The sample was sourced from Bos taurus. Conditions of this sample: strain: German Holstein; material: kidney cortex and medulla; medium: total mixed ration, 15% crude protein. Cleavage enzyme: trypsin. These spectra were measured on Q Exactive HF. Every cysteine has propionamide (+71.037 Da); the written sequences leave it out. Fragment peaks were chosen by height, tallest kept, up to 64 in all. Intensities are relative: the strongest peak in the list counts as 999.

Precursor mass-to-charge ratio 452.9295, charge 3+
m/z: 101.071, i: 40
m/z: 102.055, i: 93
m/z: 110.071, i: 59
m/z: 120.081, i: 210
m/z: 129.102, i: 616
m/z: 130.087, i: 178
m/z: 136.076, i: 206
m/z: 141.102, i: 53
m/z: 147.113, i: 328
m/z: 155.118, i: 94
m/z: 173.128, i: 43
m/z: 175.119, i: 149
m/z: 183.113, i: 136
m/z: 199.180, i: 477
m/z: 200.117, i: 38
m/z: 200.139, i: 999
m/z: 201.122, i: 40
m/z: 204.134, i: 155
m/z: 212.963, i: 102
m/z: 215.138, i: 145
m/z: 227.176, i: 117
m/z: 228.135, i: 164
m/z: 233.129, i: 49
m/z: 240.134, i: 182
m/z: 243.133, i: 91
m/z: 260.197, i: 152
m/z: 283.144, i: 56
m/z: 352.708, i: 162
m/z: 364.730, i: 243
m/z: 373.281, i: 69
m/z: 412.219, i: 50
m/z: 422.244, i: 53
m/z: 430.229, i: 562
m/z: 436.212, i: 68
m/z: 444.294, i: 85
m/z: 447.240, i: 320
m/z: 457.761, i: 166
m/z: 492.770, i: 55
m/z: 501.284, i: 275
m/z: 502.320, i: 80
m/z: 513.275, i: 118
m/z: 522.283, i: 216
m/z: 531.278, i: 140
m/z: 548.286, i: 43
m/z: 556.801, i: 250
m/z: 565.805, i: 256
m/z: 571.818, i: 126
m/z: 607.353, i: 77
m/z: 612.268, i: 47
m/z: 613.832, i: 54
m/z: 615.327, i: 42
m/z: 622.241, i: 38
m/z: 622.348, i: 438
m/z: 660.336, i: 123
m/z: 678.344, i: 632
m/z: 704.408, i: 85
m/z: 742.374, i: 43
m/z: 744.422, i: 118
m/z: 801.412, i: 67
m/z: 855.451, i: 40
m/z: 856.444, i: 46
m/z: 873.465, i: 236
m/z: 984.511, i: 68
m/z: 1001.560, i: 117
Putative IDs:
  ILEKENQELLK | 99%
PTMs: none
Elemental formula: C60H105N15O20
Theoretical neutral mass: 1355.7660 Da
Matched intensity: 38%
Backbone bonds with an ion: 9 of 10
Neutral mass: 1355.767 Da
Fragment assignments:
101.071,immonium Q
102.055,immonium E
129.102,y1-H2O
130.087,y1-NH3
147.113,y1
199.180,a2
227.176,b2
260.197,y2
373.281,y3
492.770,y8-NH3++
501.284,y8++
502.320,y4
556.801,y9-H2O++
565.805,y9++
613.832,y10-NH3++
622.348,y10++
744.422,y6
855.451,b7
856.444,y7-NH3
873.465,y7
1001.560,y8